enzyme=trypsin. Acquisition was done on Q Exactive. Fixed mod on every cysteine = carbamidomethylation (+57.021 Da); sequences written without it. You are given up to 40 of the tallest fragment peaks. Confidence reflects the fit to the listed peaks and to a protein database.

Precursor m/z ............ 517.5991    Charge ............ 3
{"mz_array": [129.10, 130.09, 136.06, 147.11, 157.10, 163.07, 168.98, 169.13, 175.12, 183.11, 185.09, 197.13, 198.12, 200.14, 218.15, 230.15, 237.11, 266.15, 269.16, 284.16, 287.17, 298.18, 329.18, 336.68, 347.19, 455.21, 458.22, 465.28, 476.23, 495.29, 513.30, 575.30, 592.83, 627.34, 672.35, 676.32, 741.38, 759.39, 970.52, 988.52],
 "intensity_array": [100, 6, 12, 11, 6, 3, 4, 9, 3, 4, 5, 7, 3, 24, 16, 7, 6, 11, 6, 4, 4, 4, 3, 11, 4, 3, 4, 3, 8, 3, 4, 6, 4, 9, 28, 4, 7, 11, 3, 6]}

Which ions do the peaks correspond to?
y1 +K at 147.11, y2 +A at 218.15, y3 +E at 347.19, y4 +E at 476.23, y5 +V at 575.30, y6 +P at 672.35, y6(2+) at 336.68, y7 +S at 759.39, y9 +TK at 988.52, y11(2+) +PV at 592.83, y12(2+) +S(+79.97) at 676.32, b2 +AK at 200.14, y1-18 at 129.10, y1-17 at 130.09, y3-18 at 329.18, y4-18 at 458.22, y7-18 at 741.38, y9-18 at 970.52, y12-98(2+) at 627.34, b2-17 at 183.11, b3-98 at 269.16, b5-98 at 465.28, SP-28 internal at 157.10, PV-28 internal at 169.13, SP internal at 185.09, PV internal at 197.13, TK internal at 230.15, SPV-18 internal at 266.15, SPV internal at 284.16, PVT internal at 298.18, PVEE internal at 455.21, PVTKS internal at 513.30

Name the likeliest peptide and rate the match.
AKS(+79.97)PVTKSPVEEAK
P(correct): 98%

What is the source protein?
Neurofilament medium polypeptide (NEFM, F6XT64, Macaca mulatta), residues 681 to 694; the same sequence is also encoded elsewhere (other genes: 1).

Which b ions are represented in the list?
b2.